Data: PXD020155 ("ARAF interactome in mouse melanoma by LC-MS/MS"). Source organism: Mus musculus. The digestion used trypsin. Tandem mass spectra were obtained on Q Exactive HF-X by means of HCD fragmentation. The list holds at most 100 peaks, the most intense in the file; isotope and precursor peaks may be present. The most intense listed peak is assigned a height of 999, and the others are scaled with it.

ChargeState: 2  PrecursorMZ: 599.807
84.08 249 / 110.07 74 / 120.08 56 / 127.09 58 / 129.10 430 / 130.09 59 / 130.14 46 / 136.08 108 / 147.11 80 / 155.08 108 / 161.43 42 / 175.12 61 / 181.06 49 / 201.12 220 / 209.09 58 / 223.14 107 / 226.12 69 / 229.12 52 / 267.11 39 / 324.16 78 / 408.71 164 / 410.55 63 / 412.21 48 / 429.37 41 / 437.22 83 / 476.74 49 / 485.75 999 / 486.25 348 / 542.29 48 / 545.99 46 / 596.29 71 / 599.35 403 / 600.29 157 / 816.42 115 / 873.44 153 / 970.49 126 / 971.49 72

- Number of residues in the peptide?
  Peptide length = 11 residues.

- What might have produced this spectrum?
    DLPGPTEERGK (prob. 99%)

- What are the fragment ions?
  Imm-K-NH3 84.08
int. PG-CO 127.09
y1-H2O 129.10
y1-NH3 130.09
y1 147.11
int. PG 155.08
a2 201.12
b2 229.12
y7++ 408.71
y8++ 437.22
y9-H2O++ 476.74
y9++ 485.75
y9++ isotope 486.25
y10++ 542.29
y7 816.42
y8 873.44
y9 970.49
y9 isotope 971.49

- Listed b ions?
  b2.

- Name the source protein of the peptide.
  Calcineurin-binding protein cabin-1 (Cabin1, G3X8Q1), residues 1425 to 1435.

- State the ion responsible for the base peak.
  The signal at m/z 485.75 corresponds to y9++, namely the last 9 residues (PGPTEERGK), charge 2+.

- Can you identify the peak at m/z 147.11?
  What appears at m/z 147.11 is y1, namely the last residue (K), charge 1+.